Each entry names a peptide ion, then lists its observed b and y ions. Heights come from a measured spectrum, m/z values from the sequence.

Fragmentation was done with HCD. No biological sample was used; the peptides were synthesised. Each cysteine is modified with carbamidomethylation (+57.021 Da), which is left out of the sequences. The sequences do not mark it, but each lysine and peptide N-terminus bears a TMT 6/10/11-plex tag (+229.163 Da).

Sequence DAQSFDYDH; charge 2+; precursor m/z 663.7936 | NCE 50
- 156.0768:999 = y1
- 271.1037:150 = y2
- 345.1971:569 = b1
- 416.2343:300 = b2
- 434.1670:10 = y3
- 544.2928:300 = b3
- 631.3249:100 = b4
- 778.3933:10 = b5
- 893.4202:30 = b6

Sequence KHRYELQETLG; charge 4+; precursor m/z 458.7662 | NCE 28
- 189.1234:90 = y2
- 391.5695:30 = b5+++
- 429.2642:90 = b6+++
- 471.9504:400 = b7+++
- 514.9646:859 = b8+++
- 548.6472:999 = b9+++
- 586.3419:20 = b10+++
- 586.8506:10 = b5++
- 643.3927:20 = b6++
- 707.4220:30 = b7++
- 771.9433:110 = b8++
- 822.4671:40 = b9++

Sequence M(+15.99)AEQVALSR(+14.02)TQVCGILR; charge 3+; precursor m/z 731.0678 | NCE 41
- 175.1190:999 = y1
- 288.2030:80 = y2
- 377.2056:60 = b1
- 448.2427:60 = b2
- 458.3085:110 = y4
- 558.8190:50 = y9++
- 618.3392:190 = y5
- 694.3956:60 = y12++
- 705.3439:140 = b4
- 717.4076:160 = y6
- 737.8979:30 = b11++
- 743.9297:70 = y13++
- 804.4123:40 = b5
- 807.9590:130 = y14++
- 845.4662:160 = y7
- 872.4803:130 = y15++
- 907.9989:380 = y16++
- 946.5139:320 = y8

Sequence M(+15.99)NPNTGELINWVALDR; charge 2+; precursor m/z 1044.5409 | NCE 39
- 175.1190:999 = y1
- 290.1459:97 = y2
- 377.2056:247 = b1
- 403.2299:97 = y3
- 474.2671:247 = y4
- 491.2485:150 = b2
- 573.3355:129 = y5
- 702.3442:32 = b4
- 759.4148:107 = y6
- 803.3919:21 = b5
- 856.4418:64 = y15++
- 860.4134:11 = b6
- 873.4577:161 = y7
- 986.5418:97 = y8
- 989.4559:75 = b7
- 1099.6259:118 = y9
- 1102.5400:43 = b8
- 1215.6241:11 = b9
- 1228.6685:32 = y10
- 1285.6899:172 = y11
- 1329.6670:21 = b10
- 1386.7375:64 = y12
- 1500.7805:21 = y13
- 1597.8333:118 = y14
- 1711.8762:21 = y15

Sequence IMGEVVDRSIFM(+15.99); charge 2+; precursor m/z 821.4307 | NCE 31
- 166.0532:170 = y1
- 313.1216:440 = y2
- 343.2543:999 = b1
- 426.2057:20 = y3
- 474.2948:400 = b2
- 513.2377:20 = y4
- 531.3162:90 = b3
- 565.3155:330 = b8++
- 608.8315:160 = b9++
- 660.3588:290 = b4
- 665.3735:340 = b10++
- 669.3389:350 = y5
- 738.9077:819 = b11++
- 759.4272:240 = b5
- 784.3658:50 = y6
- 858.4957:160 = b6
- 883.4342:40 = y7
- 973.5226:340 = b7
- 982.5026:60 = y8
- 1111.5452:20 = y9
- 1129.6237:20 = b8
- 1168.5667:110 = y10
- 1299.6072:180 = y11
- 1329.7397:20 = b10

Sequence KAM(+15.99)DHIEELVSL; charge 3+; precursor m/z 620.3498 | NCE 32
- 110.0706:26 = imm(H)
- 132.1019:141 = y1
- 219.1339:397 = y2
- 318.2024:13 = y3
- 460.7674:141 = b4++
- 529.2969:423 = b5++
- 585.8389:192 = b6++
- 650.3602:205 = b7++
- 714.8815:999 = b8++
- 771.4235:397 = b9++
- 820.9578:51 = b10++
- 920.5276:26 = b4

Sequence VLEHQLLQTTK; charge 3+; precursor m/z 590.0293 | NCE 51
- 329.2386:460 = b1
- 354.7157:170 = b4++
- 376.2757:150 = y1
- 418.7450:80 = b5++
- 442.3227:450 = b2
- 477.3234:110 = y2
- 571.3653:999 = b3
- 578.3711:90 = y3
- 706.4297:20 = y4
- 708.4242:150 = b4
- 819.5137:10 = y5

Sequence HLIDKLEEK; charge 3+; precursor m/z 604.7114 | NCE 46
- 184.1182:50 = b1++
- 367.2291:999 = b1
- 376.2757:380 = y1
- 480.3132:480 = b2
- 505.3183:270 = y2
- 533.3447:20 = b5++
- 552.8551:140 = y5++
- 593.3973:140 = b3
- 610.3685:20 = y6++
- 634.3609:220 = y3
- 654.4080:30 = b7++
- 666.9106:60 = y7++
- 708.4242:370 = b4
- 723.4526:40 = y8++
- 747.4450:230 = y4
- 1104.7029:30 = y5
- 1219.7299:20 = y6

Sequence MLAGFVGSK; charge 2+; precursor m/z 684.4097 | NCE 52
- 361.2107:999 = b1
- 376.2757:140 = y1
- 463.3078:60 = y2
- 474.2948:310 = b2
- 520.3292:130 = y3
- 545.3318:160 = b3
- 602.3533:200 = b4
- 619.3976:40 = y4
- 749.4218:30 = b5
- 823.4875:10 = y6

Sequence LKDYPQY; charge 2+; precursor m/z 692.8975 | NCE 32
- 182.0812:31 = y1
- 310.1397:62 = y2
- 343.2543:125 = b1
- 407.1925:406 = y3
- 489.8049:874 = b4++
- 538.3312:437 = b5++
- 570.2559:187 = y4
- 602.3605:999 = b6++
- 700.5121:62 = b2
- 815.5391:905 = b3
- 978.6024:312 = b4
- 1042.5406:125 = y6